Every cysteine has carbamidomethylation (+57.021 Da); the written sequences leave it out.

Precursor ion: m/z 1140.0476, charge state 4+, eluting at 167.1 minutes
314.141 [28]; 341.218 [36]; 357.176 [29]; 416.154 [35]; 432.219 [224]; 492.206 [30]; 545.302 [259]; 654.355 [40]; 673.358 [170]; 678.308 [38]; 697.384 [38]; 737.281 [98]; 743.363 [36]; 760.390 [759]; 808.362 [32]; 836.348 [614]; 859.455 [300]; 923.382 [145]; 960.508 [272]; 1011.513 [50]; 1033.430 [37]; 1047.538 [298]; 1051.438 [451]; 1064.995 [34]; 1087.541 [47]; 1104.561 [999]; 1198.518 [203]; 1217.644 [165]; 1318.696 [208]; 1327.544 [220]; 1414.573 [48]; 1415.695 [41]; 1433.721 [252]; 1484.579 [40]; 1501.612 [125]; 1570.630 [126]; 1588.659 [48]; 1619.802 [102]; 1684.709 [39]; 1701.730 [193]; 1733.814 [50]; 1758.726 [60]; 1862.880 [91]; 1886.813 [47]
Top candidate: (+43.01)-DSGRDYVSQFESSSLGQQLNLNLLENWDTLGSTVSQLQER - about even, 60%; or anything else - about even, 40%
Peak assignments: internal-LNL = 341.218 | internal-LEN = 357.176 | internal-NWD = 416.154 | y3 = 432.219 | internal-SQFE = 492.206 | y4 = 545.302 | y5 = 673.358 | b6 = 737.281 | y6-NH3 = 743.363 | y6 = 760.390 | b7 = 836.348 | y7 = 859.455 | b8 = 923.382 | y8 = 960.508 | b9-H2O = 1033.430 | y9 = 1047.538 | b9 = 1051.438 | y10-NH3 = 1087.541 | y10 = 1104.561 | b10 = 1198.518 | y11 = 1217.644 | y12 = 1318.696 | b11 = 1327.544 | b12 = 1414.573 | y13-H2O = 1415.695 | y13 = 1433.721 | b13-NH3 = 1484.579 | b13 = 1501.612 | b14-H2O = 1570.630 | b14 = 1588.659 | y14 = 1619.802 | b15-NH3 = 1684.709 | b15 = 1701.730 | b16 = 1758.726 | y16 = 1862.880 | b17 = 1886.813

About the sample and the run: enzyme=trypsin. Measurements were performed with Q Exactive Plus as the instrument.